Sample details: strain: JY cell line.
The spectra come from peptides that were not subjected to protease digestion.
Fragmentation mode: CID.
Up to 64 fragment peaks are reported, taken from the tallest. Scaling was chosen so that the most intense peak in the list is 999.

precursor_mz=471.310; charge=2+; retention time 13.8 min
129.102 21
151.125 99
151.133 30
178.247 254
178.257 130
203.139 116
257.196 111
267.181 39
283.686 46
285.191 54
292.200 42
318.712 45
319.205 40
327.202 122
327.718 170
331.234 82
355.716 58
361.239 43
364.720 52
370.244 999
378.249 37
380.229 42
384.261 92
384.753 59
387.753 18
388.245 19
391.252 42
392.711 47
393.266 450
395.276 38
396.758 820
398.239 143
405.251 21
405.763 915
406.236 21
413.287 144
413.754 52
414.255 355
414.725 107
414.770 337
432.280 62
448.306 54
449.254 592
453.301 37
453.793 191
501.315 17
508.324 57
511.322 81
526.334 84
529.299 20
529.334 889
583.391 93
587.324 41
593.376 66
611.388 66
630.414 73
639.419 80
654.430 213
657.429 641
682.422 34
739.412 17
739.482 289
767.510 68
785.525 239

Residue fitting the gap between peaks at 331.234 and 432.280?
The gap comes to 101.046. The residue that fits is threonine (T), residue mass 101.048.

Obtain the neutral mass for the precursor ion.
Mass (neutral) 940.605 Da, computed as (m/z − 1.00728) × 2.

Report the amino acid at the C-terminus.
That is leucine or isoleucine (L/I).

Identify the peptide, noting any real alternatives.
1. GVKKPTKAL (99%)

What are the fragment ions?
- y2, 203.139
- y3, 331.234
- y4, 432.280
- y5, 529.334
- y6, 657.429
- y7, 785.525
- y7^2, 393.266
- b3, 285.191
- b4, 413.287
- b6, 611.388
- b7, 739.482
- b7^2, 370.244
- b8^2, 405.763
- y5-H2O, 511.322
- y6-H2O, 639.419
- y7-H2O, 767.510
- y7-H2O^2, 384.261
- y7-NH3^2, 384.753
- b3-H2O, 267.181
- b4-H2O, 395.276
- b6-H2O, 593.376
- b7-H2O^2, 361.239
- b8-H2O^2, 396.758
- a2, 129.102
- a3, 257.196
- a6, 583.391
- internal KPT, 327.202
- internal PTKA, 398.239

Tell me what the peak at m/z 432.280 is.
m/z 432.280 is identified as y4, representing the last 4 residues (TKAL), charge 1+.

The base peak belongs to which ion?
m/z 370.244 corresponds to b7^2, i.e. the first 7 residues (GVKKPTK), charge 2+.

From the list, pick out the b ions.
b3, b4, b6, b7 and b8.

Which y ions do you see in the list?
y2, y3, y4, y5, y6 and y7.